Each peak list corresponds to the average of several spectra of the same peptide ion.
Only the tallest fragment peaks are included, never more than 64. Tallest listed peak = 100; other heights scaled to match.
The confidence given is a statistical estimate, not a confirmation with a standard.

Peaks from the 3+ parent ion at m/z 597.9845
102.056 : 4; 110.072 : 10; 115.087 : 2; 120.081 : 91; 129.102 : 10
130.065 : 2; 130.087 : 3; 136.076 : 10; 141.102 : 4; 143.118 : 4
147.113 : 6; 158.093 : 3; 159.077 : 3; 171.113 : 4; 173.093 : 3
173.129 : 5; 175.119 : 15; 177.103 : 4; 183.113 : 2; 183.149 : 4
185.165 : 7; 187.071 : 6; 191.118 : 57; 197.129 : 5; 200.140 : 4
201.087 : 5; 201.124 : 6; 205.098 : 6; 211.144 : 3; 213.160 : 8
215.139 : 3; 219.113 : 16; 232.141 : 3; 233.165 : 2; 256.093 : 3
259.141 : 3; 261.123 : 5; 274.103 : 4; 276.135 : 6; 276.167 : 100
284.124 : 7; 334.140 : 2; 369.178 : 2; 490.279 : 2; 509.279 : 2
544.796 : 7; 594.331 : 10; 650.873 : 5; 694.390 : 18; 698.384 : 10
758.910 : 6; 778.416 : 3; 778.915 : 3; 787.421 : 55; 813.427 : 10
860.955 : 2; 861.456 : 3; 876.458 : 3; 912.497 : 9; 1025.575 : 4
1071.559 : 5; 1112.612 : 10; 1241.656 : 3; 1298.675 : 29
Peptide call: AFGESLVAYRPPIDTR
Assignment confidence: 99%
Mods: none
Theoretical neutral mass: 1790.9315 Da
Matched intensity: 77%
Cleavages seen: 11 of 15
Source protein: Respiratory nitrate reductase 2 alpha chain (narZ, P19319)
Residues: 1053-1068
Species: Escherichia coli
Residues whose order the peaks leave open: Y9-R10, P11-D14
Ion assignments:
- y1, 175.12
- y2, 276.17
- y6, 698.38
- y8(2+), 509.28
- y9(2+), 544.80
- y10(2+), 594.33
- y11(2+), 650.87
- y12(2+), 694.39
- y14(2+), 787.42
- y15(2+), 860.96
- b2, 219.11
- b3, 276.14
- y1-NH3, 158.09
- y2-NH3, 259.14
- y9-NH3, 1071.56
- y14-H2O(2+), 778.42
- y14-NH3(2+), 778.92
- a2, 191.12
- int. VA-CO, 143.12
- int. GE-CO, 159.08
- int. VA, 171.11
- int. SL-CO, 173.13
- int. FG-CO, 177.10
- int. SL-H2O, 183.11
- int. PI-CO, 183.15
- int. LV-CO, 185.17
- int. GE, 187.07
- int. SL, 201.12
- int. FG, 205.10
- int. PI, 211.14
- int. LV, 213.16
- int. GES-H2O, 256.09
- int. GES, 274.10
- int. FGE, 334.14
- int. VAYR, 490.28
- imm(E), 102.06
- imm(F), 120.08
- imm(Y), 136.08
- y15(2+) M+1, 861.46

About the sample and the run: The sample derives from Escherichia coli. Fragment ions were generated by HCD.